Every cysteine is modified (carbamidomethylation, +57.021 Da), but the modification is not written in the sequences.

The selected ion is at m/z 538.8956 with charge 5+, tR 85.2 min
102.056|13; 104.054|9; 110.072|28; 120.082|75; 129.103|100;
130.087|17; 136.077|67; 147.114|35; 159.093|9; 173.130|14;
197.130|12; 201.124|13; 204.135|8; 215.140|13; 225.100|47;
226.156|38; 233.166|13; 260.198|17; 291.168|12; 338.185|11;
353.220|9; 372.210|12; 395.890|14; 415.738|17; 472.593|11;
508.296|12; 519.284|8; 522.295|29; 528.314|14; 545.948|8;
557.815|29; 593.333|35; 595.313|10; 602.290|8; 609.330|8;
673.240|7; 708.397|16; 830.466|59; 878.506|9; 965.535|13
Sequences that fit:
1) SHIEIIRGHAAFTSDPKPTIEVSGK [0.90]
Molecular formula: C119H192N34O37
Calculated mass: 2689.4188 Da
Mass error: +8.5 ppm
Share of listed intensity explained: 72%
Cleavages seen: 11 of 24
From protein: Glutathione reductase, mitochondrial (GSR, P00390)
Position in protein: 165-189
Protein's organism: Homo sapiens
Observed mass: 2689.442 Da
Stretches of unproven order: S1-H2, E4-H9, F12-D15, P16-K17, P18-I20, E21-V22
Explained peaks:
102.06,immonium E
110.07,immonium H
120.08,immonium F
129.10,y1-H2O
130.09,y1-NH3
147.11,y1
197.13,internal-TI-H2O
204.14,y2
215.14,internal-TI
225.10,b2
226.16,internal-PK
291.17,y3
338.19,b3
372.21,b10+++
395.89,b11+++
415.74,y8++
519.28,y5
522.30,b9++
528.31,y10++
545.95,b15+++
557.82,b10++
593.33,b11++
830.47,y8

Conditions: The biological material was derived from Homo sapiens. Recorded for this sample: method: Q Exactive, LC-MS/MS. Cleaved with trypsin. Fragment ions were generated by HCD.